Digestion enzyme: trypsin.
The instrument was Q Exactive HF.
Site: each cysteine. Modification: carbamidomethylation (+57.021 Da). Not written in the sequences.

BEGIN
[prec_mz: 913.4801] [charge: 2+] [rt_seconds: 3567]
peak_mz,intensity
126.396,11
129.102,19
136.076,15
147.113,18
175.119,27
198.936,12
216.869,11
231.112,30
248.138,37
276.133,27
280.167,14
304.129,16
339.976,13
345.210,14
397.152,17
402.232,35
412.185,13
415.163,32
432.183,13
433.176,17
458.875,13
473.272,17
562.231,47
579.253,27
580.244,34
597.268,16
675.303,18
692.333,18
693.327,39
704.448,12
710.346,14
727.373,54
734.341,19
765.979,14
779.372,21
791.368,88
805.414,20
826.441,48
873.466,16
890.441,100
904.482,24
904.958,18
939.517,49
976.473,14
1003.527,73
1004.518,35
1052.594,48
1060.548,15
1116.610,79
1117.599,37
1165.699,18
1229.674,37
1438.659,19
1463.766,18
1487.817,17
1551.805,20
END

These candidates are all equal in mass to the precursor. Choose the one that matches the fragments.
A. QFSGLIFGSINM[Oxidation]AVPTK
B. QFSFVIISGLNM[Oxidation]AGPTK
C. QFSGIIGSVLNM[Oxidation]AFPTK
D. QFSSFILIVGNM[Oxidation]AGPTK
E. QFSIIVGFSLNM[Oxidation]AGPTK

Candidate D: QFSSFILIVGNM[Oxidation]AGPTK. Totals of matched b and y ions: 4 for A, 7 for B, 6 for C, 14 for D and 7 for E.

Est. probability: 0.99
Peak identities: 129.102 -> y1-H2O, 147.113 -> y1, 248.138 -> a2, 276.133 -> b2, 345.210 -> y3, 402.232 -> y4, 432.183 -> b4-H2O, 433.176 -> b4-NH3, 473.272 -> y5, 579.253 -> b5-H2O, 580.244 -> b5-NH3, 597.268 -> b5, 692.333 -> b6-H2O, 693.327 -> b6-NH3, 710.346 -> b6, 727.373 -> y8-CH4SO, 734.341 -> y7, 791.368 -> y8, 805.414 -> b7-H2O, 826.441 -> y9-CH4SO, 890.441 -> y9, 904.482 -> p-H2O 2+, 904.958 -> p-NH3 2+, 939.517 -> y10-CH4SO, 1003.527 -> y10, 1116.610 -> y11, 1229.674 -> y12, 1463.766 -> y14